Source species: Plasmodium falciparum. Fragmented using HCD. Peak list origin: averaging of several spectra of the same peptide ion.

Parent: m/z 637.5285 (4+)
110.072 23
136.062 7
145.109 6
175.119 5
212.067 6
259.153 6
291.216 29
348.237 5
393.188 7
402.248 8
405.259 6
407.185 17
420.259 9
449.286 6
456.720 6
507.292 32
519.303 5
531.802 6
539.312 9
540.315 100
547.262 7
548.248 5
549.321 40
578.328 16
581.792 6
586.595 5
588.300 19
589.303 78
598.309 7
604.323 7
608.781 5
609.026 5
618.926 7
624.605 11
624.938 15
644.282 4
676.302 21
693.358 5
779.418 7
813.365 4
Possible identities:
1) [+144.1021]-NSSNEHVLHHC[+57.0215]NS[+79.9663]NDASEK[+144.1021], 99%
Molecular formula: C93[13C]6H156N33[15N]2O40PS
Theoretical neutral mass: 2546.0849 Da
Bond coverage: 11 of 18
Fragment ions:
- 110.072: H immonium
- 145.109: cleaved tag
- 259.153: b1
- 291.216: y1
- 402.248: y2-H2O
- 407.185: b6^2
- 420.259: y2
- 456.720: b7^2
- 507.292: y3
- 547.262: b4
- 548.248: LHHC[+57.0215] internal
- 578.328: y4
- 581.792: b9^2
- 618.926: b14^3
- 624.605: y14^3
- 624.938: y14^3 isotope
- 644.282: y10-H3PO4^2
- 676.302: b5
- 693.358: y5
- 813.365: b6